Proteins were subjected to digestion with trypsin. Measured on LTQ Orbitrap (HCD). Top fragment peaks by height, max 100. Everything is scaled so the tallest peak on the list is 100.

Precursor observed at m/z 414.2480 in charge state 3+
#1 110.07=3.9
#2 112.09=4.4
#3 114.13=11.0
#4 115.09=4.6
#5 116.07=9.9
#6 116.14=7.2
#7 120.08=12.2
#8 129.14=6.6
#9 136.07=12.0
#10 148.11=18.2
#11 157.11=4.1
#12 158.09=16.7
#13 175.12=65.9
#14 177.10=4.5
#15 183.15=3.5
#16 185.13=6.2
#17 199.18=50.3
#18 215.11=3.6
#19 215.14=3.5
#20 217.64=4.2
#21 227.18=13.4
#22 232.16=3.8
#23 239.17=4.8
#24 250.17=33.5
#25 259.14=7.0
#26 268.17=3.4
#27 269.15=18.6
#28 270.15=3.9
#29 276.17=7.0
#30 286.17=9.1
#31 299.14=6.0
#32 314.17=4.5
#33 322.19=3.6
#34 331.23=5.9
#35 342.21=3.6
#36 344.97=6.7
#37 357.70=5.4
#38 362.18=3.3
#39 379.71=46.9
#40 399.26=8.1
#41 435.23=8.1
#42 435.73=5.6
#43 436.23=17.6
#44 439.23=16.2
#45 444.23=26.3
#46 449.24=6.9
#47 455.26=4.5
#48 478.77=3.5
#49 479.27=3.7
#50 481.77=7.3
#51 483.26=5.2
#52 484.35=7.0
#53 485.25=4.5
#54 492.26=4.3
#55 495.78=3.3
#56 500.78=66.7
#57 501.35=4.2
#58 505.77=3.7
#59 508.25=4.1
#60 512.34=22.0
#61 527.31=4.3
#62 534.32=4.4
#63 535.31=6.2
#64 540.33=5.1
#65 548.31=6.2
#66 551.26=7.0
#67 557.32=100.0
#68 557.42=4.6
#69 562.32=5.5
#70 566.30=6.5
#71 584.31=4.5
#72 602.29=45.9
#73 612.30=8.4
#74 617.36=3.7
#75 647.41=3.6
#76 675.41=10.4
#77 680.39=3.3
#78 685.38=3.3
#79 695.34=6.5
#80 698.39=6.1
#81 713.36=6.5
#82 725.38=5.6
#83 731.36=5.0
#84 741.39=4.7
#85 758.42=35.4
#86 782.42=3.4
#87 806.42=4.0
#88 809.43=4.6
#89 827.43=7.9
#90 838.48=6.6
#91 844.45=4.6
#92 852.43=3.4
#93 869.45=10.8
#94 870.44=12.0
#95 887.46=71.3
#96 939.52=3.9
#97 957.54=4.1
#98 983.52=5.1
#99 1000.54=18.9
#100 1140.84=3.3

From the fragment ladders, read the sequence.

Since the precursor at m/z 414.2480 has charge 3+, its neutral mass is 1239.722 Da.

y series | from C-terminus | start H2O + H+ (19.018):
y1 175.12: +156.10 = R
y2 276.17: +101.05 = T
y3 439.23: +163.06 = Y
y4 602.29: +163.06 = Y
y5 758.42: +156.13 = K(+28.03)
y6 887.46: +129.04 = E
y7 1000.54: +113.08 = L/I
Beyond the last y ion, up to the whole peptide (MH+): 240.19 = a stretch of undetermined residues

Together the steps give (240.19 Da)LEK(me2)YYTR, with each open stretch written as its mass. L is written for L/I.

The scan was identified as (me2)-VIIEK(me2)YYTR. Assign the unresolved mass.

Gap 240.19 -> (me2)-VI (240.184)
The peptide's calculated mass is 1239.723 Da.

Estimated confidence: 90%
Peak labels: 112.09 (immonium R-NH3) | 136.07 (immonium Y) | 157.11 (y1-H2O) | 158.09 (y1-NH3) | 175.12 (y1) | 199.18 (int. II-CO) | 227.18 (int. II) | 259.14 (y2-NH3) | 268.17 (int. EK(me2)-H2O) | 276.17 (y2) | 286.17 (int. EK(me2)) | 379.71 (y5++) | 399.26 (int. IEK(me2)) | 435.23 (y6-H2O++) | 439.23 (y3) | 444.23 (y6++) | 449.24 (int. EK(me2)Y) | 483.26 (int. K(me2)YY) | 492.26 (y7-NH3++) | 500.78 (y7++) | 512.34 (int. IIEK(me2)) | 548.31 (y8-H2O++) | 557.32 (y8++) | 562.32 (int. IEK(me2)Y) | 584.31 (int. K(me2)YYT) | 602.29 (y4) | 612.30 (int. EK(me2)YY) | 741.39 (y5-NH3) | 758.42 (y5) | 869.45 (y6-H2O) | 870.44 (y6-NH3) | 887.46 (y6) | 983.52 (y7-NH3) | 1000.54 (y7)